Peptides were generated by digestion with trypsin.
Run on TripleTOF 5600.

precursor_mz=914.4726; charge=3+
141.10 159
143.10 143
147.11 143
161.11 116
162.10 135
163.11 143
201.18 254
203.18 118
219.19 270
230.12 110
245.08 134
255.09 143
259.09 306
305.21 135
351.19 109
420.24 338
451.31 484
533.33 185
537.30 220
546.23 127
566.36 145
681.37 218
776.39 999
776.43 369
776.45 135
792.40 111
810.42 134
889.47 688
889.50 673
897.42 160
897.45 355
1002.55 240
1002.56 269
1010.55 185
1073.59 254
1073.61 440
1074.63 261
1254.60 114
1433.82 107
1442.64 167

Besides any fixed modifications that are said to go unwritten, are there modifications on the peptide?
The answer is yes: an iTRAQ 8-plex tag on the N-terminus, deamidation on N1 and an iTRAQ 8-plex tag on K19.

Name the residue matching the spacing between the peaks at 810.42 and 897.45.
The difference is 87.03, which corresponds to serine (S), residue mass 87.03.

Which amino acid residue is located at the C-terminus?
It is lysine (K).

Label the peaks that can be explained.
- b5, 889.50
- b7, 1073.61
- y5, 897.45
- b1, 420.24
- b6, 1002.56
- y3, 681.37
- b2, 533.33
- y6, 1010.55
- y10, 1442.64
- y2, 566.36
- y4, 810.42
- y8, 1254.60
- y4-H2O, 792.40

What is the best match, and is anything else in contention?
(itraq8)-N(deam)LQDIIAILGMDELSEDDK(itraq8) (confidence 99%)

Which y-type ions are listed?
y2, y3, y4, y5, y6, y8 and y10.

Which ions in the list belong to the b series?
b1, b2, b5, b6 and b7.